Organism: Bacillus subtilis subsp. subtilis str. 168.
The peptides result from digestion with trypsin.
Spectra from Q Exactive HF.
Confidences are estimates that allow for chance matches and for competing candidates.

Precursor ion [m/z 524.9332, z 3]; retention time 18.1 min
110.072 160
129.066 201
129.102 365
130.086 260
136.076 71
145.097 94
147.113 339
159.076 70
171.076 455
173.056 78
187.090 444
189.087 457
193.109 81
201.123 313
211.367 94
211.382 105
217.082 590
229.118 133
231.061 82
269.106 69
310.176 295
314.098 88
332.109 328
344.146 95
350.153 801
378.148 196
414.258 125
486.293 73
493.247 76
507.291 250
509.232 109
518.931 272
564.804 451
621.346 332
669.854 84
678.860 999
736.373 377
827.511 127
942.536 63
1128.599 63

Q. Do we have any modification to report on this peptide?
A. No, nothing to report.

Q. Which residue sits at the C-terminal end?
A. Lysine, symbol K.

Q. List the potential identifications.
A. {"TDDLDADGKRPIEK": 0.99}

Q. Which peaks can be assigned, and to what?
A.
129.102	y1-H2O
130.086	y1-NH3
147.113	y1
173.056	internal-DG
189.087	a2
201.123	internal-DL-CO
217.082	b2
229.118	internal-DL
231.061	internal-DD
314.098	b3-H2O
332.109	b3
344.146	internal-DDL
414.258	y7++
486.293	y4
507.291	y9++
518.931	parent-H2O+++
564.804	y10++
621.346	y11++
669.854	y12-H2O++
678.860	y12++
736.373	y13++
827.511	y7
942.536	y8
1128.599	y10

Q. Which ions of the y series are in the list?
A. y1, y4, y7, y8, y9, y10, y11, y12 and y13.

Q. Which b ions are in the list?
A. b2 and b3.

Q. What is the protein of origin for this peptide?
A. Putative ABC transporter substrate-binding lipoprotein YhfQ (yhfQ, C0SP94), residues 262 to 275.

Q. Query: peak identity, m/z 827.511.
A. m/z 827.511 is identified as y7, representing the last 7 residues (GKRPIEK), charge 1+.